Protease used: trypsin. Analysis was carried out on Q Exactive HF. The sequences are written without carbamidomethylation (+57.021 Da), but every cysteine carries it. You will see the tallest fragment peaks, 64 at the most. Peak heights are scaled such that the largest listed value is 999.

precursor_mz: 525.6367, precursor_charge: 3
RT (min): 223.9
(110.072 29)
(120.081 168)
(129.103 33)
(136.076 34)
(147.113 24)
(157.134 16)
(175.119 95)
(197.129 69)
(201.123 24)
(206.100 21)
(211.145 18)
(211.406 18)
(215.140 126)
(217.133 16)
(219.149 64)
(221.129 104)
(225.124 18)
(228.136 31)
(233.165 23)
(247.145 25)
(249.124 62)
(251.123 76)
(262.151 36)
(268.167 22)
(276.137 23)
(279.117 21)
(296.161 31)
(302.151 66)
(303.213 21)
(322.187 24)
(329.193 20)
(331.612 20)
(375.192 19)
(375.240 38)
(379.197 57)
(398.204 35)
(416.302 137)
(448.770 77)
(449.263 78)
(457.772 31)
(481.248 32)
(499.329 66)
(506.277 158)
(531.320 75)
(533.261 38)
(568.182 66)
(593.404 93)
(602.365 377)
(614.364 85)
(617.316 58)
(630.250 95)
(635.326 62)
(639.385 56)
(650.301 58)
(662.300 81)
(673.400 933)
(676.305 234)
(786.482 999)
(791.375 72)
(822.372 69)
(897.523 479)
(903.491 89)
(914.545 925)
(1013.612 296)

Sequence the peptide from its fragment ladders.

Precursor m/z 525.6367, charge 3+, neutral mass 1573.888 Da.

From the C-terminus, the y series, with water plus one proton (19.018) as its origin:
y1 175.119: +156.101 = R
y2 303.213: +128.094 = K
y3 416.302: +113.089 = L/I
y4 531.320: +115.018 = D
y5 602.365: +71.045 = A
y6 673.400: +71.035 = A
y7 786.482: +113.082 = L/I
y8 914.545: +128.063 = Q
y9 1013.612: +99.067 = V
Interval from the last y ion to the full peptide (MH+): 561.28 = residues not identified by this step

These steps get as far as (561.28 Da)VQLAADLKR, leaving the gaps open. Any L could be I.

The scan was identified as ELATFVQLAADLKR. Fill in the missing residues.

561.28 = ELATF (calculated 561.280)
The whole peptide comes to 1573.883 Da, against 1573.888 measured.

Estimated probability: 99%
Peak annotations:
175.119  y1
303.213  y2
416.302  y3
531.320  y4
602.365  y5
673.400  y6
786.482  y7
914.545  y8
457.772  y8^2+
1013.612  y9
897.523  y8-NH3
448.770  y8-H2O^2+
449.263  y8-NH3^2+
225.124  b2-H2O
296.161  b3-H2O
215.140  a2
219.149  FV-CO internal
221.129  TF-CO internal
228.136  VQ internal
247.145  FV internal
249.124  TF internal
120.081  immonium F